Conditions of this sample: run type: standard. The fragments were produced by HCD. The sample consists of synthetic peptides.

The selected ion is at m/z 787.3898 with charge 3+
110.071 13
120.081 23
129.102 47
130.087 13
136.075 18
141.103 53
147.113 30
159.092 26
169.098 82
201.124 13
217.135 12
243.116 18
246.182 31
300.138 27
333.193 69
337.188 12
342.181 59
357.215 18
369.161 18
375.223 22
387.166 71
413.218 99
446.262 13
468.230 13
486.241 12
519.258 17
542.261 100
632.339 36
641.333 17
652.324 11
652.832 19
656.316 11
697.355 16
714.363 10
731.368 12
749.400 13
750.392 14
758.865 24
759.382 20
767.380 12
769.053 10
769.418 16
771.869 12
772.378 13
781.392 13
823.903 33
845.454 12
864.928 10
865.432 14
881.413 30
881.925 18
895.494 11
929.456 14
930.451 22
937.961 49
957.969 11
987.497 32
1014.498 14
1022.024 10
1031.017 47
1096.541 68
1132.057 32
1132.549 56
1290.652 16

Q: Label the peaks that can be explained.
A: 147.113 y1 +K; 333.193 y2 +W; 519.258 y4 +AD; 656.316 y5 +H; 767.380 y12^2+; 823.903 y13^2+ +L; 881.413 y14^2+ +D; 937.961 y15^2+ +L; 987.497 y16^2+ +V; 1031.017 y17^2+ +S; 1096.541 y18^2+ +M; 1132.057 y19^2+ +A; 169.098 b2 +PA; 300.138 b3 +M; 387.166 b4 +S; 486.241 b5 +V; 1014.498 b18^2+; 129.102 y1-18; 130.087 y1-17; 758.865 y12-17^2+; 929.456 y15-17^2+; 1022.024 y17-18^2+; 369.161 b4-18; 468.230 b5-18; 141.103 a2; 781.392 parent-18^3+; 110.071 imm. H; 136.075 imm. Y; 159.092 imm. W; 1132.549 y19^2+ isotope

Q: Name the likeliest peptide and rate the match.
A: PAMSVLDLGESWRVYHADWK
Certainty: high

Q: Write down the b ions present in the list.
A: b2, b3, b4, b5 and b18.

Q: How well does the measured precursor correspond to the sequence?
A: m/z (calc) = 787.3879; error = +2.4 ppm.

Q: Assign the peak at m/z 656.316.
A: The ion at m/z 656.316 is y5, corresponding to the last 5 residues (HADWK), charge 1+.